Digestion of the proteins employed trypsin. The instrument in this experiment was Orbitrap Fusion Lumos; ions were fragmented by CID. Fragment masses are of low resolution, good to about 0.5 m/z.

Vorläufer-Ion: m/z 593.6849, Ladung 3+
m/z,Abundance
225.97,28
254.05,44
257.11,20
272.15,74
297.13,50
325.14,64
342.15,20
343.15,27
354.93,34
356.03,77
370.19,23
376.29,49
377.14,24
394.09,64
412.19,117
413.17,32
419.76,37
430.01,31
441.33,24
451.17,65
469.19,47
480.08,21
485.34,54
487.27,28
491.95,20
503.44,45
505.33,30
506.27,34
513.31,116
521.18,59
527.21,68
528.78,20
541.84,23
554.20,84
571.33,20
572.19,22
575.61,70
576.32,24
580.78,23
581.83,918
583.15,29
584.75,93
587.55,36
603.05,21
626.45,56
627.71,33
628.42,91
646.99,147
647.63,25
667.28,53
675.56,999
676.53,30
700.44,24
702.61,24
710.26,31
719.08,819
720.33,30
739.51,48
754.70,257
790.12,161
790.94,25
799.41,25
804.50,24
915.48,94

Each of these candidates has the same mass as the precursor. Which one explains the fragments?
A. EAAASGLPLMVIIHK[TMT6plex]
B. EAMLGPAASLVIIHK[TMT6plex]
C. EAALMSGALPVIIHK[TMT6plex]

A fits best. Per candidate, the matched b and y ions number 19 for A, 9 for B and 12 for C.

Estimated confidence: confident, 99%
Matched peaks: 272.15 is b3, 343.15 is b4, 376.29 is y1, 412.19 is b5-H2O, 413.17 is b5-H2O 13C, 487.27 is b6, 513.31 is y2, 626.45 is y3, 646.99 is y9++, 675.56 is y10++, 719.08 is y11++, 739.51 is y4, 754.70 is y12++, 790.12 is y13++